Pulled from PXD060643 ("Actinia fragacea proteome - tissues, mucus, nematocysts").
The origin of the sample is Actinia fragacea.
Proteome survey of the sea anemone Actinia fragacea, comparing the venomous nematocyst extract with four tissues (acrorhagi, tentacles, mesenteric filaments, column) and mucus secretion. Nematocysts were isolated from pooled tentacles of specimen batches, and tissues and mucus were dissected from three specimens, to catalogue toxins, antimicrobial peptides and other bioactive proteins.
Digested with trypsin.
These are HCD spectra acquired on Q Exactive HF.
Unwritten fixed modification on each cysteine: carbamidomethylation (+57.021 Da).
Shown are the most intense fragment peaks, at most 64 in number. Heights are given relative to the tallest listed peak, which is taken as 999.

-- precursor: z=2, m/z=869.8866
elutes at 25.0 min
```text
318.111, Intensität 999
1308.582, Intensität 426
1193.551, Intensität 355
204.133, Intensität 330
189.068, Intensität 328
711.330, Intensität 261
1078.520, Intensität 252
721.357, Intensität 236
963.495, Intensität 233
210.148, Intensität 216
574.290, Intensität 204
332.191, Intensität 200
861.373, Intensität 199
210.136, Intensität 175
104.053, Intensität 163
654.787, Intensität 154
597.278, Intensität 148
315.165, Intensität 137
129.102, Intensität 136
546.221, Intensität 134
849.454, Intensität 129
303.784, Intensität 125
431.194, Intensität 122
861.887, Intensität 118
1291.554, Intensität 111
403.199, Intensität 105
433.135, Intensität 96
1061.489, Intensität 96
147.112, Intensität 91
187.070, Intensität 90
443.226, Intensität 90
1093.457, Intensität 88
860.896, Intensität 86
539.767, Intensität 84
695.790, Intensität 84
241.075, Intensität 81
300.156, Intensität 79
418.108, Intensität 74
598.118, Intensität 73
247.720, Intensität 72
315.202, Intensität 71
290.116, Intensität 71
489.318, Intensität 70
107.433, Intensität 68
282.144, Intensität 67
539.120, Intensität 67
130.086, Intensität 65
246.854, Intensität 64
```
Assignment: MGEIDN(+0.98)DNKFNQQGK (confidence 0.99)
Mods: deamidation on N6; Chemical formula: C71H111N21O28S; Matched intensity: 79%; Backbone bonds with an ion: 12 of 14; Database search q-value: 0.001; Protein: Major antigen-like (LOC116302485, A0A6P8ILG1); Precursor neutral mass: 1737.759 Da
Ions assigned:
```text
318.111, Intensität 999 b3
1308.582, Intensität 426 y11
1193.551, Intensität 355 y10
204.133, Intensität 330 y2
189.068, Intensität 328 b2
711.330, Intensität 261 y12++
1078.520, Intensität 252 y9
721.357, Intensität 236 y6
963.495, Intensität 233 y8
210.148, Intensität 216 ?
574.290, Intensität 204 y5
332.191, Intensität 200 y3
861.373, Intensität 199 precursor-NH3++
210.136, Intensität 175 ?
104.053, Intensität 163 M immonium
654.787, Intensität 154 y11++
597.278, Intensität 148 y10++
315.165, Intensität 137 y3-NH3
129.102, Intensität 136 y1-H2O
546.221, Intensität 134 b5
849.454, Intensität 129 y7
303.784, Intensität 125 ?
431.194, Intensität 122 b4
861.887, Intensität 118 ?
1291.554, Intensität 111 y11-NH3
403.199, Intensität 105 a4
433.135, Intensität 96 ?
1061.489, Intensität 96 y9-NH3
147.112, Intensität 91 y1
187.070, Intensität 90 int GE
443.226, Intensität 90 y4-NH3
1093.457, Intensität 88 ?
860.896, Intensität 86 ?
539.767, Intensität 84 y9++
695.790, Intensität 84 ?
241.075, Intensität 81 ?
300.156, Intensität 79 int GEI
418.108, Intensität 74 ?
598.118, Intensität 73 ?
247.720, Intensität 72 ?
315.202, Intensität 71 ?
290.116, Intensität 71 a3
489.318, Intensität 70 ?
107.433, Intensität 68 ?
282.144, Intensität 67 int GEI-H2O
539.120, Intensität 67 ?
130.086, Intensität 65 y1-NH3
246.854, Intensität 64 ?
```